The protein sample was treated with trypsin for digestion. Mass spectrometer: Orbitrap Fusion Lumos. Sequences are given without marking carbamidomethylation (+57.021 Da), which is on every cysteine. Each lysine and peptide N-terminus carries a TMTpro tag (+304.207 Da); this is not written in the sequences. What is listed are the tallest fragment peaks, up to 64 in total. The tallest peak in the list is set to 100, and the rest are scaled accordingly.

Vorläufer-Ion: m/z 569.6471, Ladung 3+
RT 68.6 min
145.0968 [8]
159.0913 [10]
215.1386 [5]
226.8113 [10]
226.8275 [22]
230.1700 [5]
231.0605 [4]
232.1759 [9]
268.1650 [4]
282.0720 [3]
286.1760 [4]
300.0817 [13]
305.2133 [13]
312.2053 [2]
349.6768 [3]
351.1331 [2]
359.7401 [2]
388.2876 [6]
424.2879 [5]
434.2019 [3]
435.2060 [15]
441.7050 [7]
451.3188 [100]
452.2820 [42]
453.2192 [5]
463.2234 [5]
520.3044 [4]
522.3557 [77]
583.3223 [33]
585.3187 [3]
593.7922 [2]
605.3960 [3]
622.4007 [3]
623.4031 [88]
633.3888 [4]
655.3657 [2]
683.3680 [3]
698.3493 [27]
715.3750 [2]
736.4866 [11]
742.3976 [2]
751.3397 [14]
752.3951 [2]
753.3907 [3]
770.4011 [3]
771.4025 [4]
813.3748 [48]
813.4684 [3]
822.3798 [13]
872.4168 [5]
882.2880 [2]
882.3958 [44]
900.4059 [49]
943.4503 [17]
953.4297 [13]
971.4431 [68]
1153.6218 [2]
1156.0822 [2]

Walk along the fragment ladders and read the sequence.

Converting the precursor at m/z 569.6471 (3+) to neutral mass gives 1705.919 Da.

From a start of water plus a proton (19.018), the y ions read from the C-terminal end:
y1 451.3188: +432.3010 = K(+304.21)
y2 522.3557: +71.0369 = A
y3 623.4031: +101.0474 = T
y4 736.4866: +113.0835 = L/I
From the last y ion to the whole peptide (MH+): 970.44 = residues left unassigned

b ladder, starting at 1.007 for a proton, read from the N-terminus:
b1 452.2820: +451.2747 = F with the terminal +304.21
b2 583.3223: +131.0403 = M
b3 698.3493: +115.0270 = D
b4 813.3748: +115.0255 = D
b5 900.4059: +87.0311 = S
b6 971.4431: +71.0372 = A

The peptide matched here is FMDDSAITAK; its mass is calculated as 1705.921 Da. Telling L from I takes more than these masses.

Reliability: near certain, 99%
Peak annotations: 451.3188 (y1); 522.3557 (y2); 623.4031 (y3); 312.2053 (y3++); 736.4866 (y4); 452.2820 (b1); 583.3223 (b2); 698.3493 (b3); 813.3748 (b4); 900.4059 (b5); 971.4431 (b6); 605.3960 (y3-H2O); 359.7401 (y4-H2O++); 882.3958 (b5-H2O); 953.4297 (b6-H2O); 424.2879 (a1); 872.4168 (a5); 943.4503 (a6); 215.1386 (int. IT); 231.0605 (int. DD); 268.1650 (int. AIT-H2O); 286.1760 (int. AIT); 305.2133 (intact tag)